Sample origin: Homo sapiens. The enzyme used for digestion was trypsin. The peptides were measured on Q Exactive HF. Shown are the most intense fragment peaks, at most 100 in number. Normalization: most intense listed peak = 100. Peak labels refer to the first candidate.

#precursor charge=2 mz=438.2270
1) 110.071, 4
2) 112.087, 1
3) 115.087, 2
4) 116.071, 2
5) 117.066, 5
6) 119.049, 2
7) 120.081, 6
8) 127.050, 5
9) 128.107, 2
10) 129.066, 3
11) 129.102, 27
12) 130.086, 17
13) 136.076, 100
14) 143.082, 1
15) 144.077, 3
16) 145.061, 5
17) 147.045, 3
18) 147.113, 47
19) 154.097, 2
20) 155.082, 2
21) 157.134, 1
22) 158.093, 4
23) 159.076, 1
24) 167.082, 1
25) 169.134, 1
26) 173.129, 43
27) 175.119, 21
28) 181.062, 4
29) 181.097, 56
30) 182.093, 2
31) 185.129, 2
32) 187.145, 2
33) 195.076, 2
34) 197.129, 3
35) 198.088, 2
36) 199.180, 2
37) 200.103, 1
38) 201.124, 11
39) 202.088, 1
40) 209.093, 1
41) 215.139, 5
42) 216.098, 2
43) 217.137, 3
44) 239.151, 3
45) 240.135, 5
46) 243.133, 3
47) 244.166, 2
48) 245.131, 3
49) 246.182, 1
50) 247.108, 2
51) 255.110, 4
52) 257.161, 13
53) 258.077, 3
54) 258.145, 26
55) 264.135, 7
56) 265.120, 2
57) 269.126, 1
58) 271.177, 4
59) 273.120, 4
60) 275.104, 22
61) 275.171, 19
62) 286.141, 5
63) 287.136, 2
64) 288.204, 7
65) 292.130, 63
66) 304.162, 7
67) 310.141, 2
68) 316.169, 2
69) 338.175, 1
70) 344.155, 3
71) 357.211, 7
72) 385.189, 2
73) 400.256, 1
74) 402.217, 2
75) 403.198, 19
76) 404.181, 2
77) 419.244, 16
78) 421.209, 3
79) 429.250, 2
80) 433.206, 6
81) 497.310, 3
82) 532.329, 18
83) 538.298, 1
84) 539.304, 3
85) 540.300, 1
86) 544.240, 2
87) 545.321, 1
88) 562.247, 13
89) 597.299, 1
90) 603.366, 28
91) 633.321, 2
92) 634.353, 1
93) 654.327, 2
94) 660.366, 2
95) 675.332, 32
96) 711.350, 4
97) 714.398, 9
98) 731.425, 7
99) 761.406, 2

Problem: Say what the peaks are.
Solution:
immonium R-NH3: 112.087
y1-NH3+: 158.093
a2+: 173.129
y1+: 175.119
b2+: 201.124
y2-NH3+: 287.136
y2+: 304.162
y3+: 433.206
y4-H2O+: 544.240
y4+: 562.247
y5+: 675.332

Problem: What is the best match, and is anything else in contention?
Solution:
  SLLEEER 99%

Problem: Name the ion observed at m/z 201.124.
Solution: It is b2+ at m/z 201.124: the first 2 residues (SL), charge 1+.

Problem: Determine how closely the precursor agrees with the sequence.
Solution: A theoretical m/z of 438.2271 puts the error at -0.2 ppm.